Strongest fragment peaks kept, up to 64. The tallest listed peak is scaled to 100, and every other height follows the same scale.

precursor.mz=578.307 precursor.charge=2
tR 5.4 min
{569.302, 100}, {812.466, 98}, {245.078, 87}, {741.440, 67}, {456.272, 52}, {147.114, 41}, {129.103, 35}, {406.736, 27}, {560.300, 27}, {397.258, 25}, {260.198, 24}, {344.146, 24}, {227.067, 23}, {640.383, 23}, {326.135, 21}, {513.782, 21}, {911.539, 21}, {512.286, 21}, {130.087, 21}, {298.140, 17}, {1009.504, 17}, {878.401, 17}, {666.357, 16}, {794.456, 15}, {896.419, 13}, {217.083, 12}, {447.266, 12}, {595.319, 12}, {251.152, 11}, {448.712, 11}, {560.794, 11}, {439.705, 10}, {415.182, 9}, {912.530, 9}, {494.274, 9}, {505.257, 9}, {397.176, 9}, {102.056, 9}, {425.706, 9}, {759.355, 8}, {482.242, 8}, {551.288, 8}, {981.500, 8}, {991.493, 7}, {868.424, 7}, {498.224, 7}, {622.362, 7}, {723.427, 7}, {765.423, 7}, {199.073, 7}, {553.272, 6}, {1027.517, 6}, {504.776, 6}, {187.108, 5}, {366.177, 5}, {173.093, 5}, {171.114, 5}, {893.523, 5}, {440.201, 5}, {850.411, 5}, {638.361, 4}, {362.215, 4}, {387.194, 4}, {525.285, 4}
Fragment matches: a1 (102.056); y1-H2O (129.103); y1-NH3 (130.087); y1 (147.114); VA internal (171.114); AT internal (173.093); a2 (217.083); b2-H2O (227.067); b2 (245.078); HL internal (251.152); y2 (260.198); b3-H2O (326.135); b3 (344.146); y6-H2O++ (362.215); DHL internal (366.177); b4-H2O (397.176); y3 (397.258); y7++ (406.736); b4 (415.182); b8-H2O++ (439.705); b8-NH3++ (440.201); y8-H2O++ (447.266); b8++ (448.712); y8++ (456.272); TKDH internal (482.242); y4-H2O (494.274); b5-H2O (498.224); y9-H2O++ (504.776); b9++ (505.257); y4 (512.286); y9++ (513.782); parent-H2O++ (569.302); y5-H2O (622.362); y5 (640.383); y6-H2O (723.427); y6 (741.440); b7 (759.355); y7-H2O (794.456); y7 (812.466); a8 (868.424); b8-H2O (878.401); y8-H2O (893.523); b8 (896.419); y8 (911.539); a9 (981.500); b9-H2O (991.493); b9 (1009.504)
Ranked matches:
#1 EDVATKDHLK - 99%
Modifications: none
Elemental formula: C49H82N14O18
Calculated mass: 1154.5932 Da
Intensity explained: 86%
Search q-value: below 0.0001
Source protein: Substrate binding domain of ABC-type glycine betaine transport system (DEACI_1283, A0A8S0X480)
Protein positions: 160-169
Taxon: Acididesulfobacillus acetoxydans
Residues the ladder does not order: none

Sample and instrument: The specimen is from Acididesulfobacillus acetoxydans. Experimental condition: strain: DSM 29876; material: cells; medium: anoxic basal medium with glycerol and yeast extract; time: mid-exponential phase; treatment: nitrate as electron acceptor (20 mM nitrate). The proteins underwent trypsin digestion. Precursors were fragmented using HCD; instrument: Orbitrap Exploris 480.